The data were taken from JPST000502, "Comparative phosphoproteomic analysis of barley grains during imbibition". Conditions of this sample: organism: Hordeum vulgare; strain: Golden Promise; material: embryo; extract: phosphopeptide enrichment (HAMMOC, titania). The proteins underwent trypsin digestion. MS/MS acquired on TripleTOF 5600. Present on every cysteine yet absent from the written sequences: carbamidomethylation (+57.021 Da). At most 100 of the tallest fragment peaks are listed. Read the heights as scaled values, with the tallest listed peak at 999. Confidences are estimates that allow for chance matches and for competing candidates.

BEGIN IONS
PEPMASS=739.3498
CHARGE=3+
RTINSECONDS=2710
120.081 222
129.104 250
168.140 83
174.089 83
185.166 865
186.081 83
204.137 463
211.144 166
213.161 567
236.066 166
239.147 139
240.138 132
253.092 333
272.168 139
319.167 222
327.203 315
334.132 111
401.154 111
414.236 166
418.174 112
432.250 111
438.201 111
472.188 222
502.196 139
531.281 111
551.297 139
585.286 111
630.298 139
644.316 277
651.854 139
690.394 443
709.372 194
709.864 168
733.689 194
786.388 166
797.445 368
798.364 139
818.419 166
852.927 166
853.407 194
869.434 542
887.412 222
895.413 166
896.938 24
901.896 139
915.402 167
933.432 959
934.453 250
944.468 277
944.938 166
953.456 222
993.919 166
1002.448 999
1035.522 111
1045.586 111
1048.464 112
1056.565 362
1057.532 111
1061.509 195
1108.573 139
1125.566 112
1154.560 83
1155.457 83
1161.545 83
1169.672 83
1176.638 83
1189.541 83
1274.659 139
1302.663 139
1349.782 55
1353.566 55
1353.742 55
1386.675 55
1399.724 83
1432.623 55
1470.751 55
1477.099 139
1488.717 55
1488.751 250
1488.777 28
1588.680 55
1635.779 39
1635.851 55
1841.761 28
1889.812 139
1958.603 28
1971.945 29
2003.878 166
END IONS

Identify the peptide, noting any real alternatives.
LVNSS(+79.97)FADLQKPQM(+15.99)ELDGK
How sure: probable

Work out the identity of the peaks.
y17++	1002.448
y8	933.432
a2	185.166
b2	213.161
y8-CH4SO	869.434
y2	204.137
b3	327.203
y1-H2O	129.104
y13	1488.751
imm(F)	120.081
y3	319.167
y17-H3PO4++	953.456
y9	1061.509
b4	414.236
y14++	818.419
y15-H3PO4++	852.927
y17-NH3++	993.919
y17	2003.878
internal-PQM(+15.99)E	502.196
y15++	901.896
y11	1302.663
y16	1889.812
b10-H3PO4	1057.532
y4	432.250
y13-H2O	1470.751
y14	1635.779
b18-H3PO4	1971.945

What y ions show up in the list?
y2, y3, y4, y8, y9, y11, y13, y14, y15, y16 and y17.

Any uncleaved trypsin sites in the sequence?
There are none.

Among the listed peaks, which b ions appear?
b2, b3 and b4.

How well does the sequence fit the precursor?
Calculated m/z 739.3483 implies an error of +2.0 ppm.